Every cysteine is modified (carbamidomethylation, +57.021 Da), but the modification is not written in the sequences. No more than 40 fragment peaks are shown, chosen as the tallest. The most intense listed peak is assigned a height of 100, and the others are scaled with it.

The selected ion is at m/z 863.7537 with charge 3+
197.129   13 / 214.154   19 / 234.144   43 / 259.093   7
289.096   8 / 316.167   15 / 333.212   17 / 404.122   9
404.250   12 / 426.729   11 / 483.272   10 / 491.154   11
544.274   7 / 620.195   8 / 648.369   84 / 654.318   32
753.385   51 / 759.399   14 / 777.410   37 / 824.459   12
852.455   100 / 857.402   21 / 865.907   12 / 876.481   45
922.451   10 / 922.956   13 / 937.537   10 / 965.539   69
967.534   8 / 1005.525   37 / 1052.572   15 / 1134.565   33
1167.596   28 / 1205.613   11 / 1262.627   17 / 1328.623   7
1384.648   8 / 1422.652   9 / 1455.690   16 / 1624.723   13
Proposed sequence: DRPVADVVISDCGAEEVEPFAVSK
Confidence in the match: firm
Also possible: -
Mods: only the fixed ones | Molecular formula: C111H177N29O40S | Calculated monoisotopic mass: 2588.2428 Da | Error: -1.4 ppm | Intensity explained: 86% | Cleavages seen: 16 of 23 | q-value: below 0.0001 | Taxon: Nezara viridula | Neutral mass: 2588.239 Da
Ion assignments: internal PV at 197.129; y2+ at 234.144; internal EE at 259.093; internal CGA at 289.096; internal PFA at 316.167; y3+ at 333.212; internal DCGA at 404.122; y4+ at 404.250; b8++ at 426.729; b9++ at 483.272; y6+ at 648.369; b6+ at 654.318; b7+ at 753.385; y7-H2O+ at 759.399; y7+ at 777.410; a8+ at 824.459; b8+ at 852.455; y8+ at 876.481; b9+ at 965.539; y9+ at 1005.525; b10+ at 1052.572; y10+ at 1134.565; b11+ at 1167.596; y11+ at 1205.613; y12+ at 1262.627; b13+ at 1384.648; y13+ at 1422.652; b14+ at 1455.690; y15+ at 1624.723

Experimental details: The sample was taken from Nezara viridula. Salivary glands from four mature females dissected, crushed and sonicated in extraction buffer; reduced, alkylated, cleaned up with a 2D Clean-Up Kit, digested in solution with trypsin; LC-MS/MS on Q Exactive Plus, positive ion mode. Sample details: material: salivary glands; sex and stage: mature female; extract: soluble protein extract, trypsin digest. The protease used was trypsin. The spectra were recorded on Q Exactive Plus.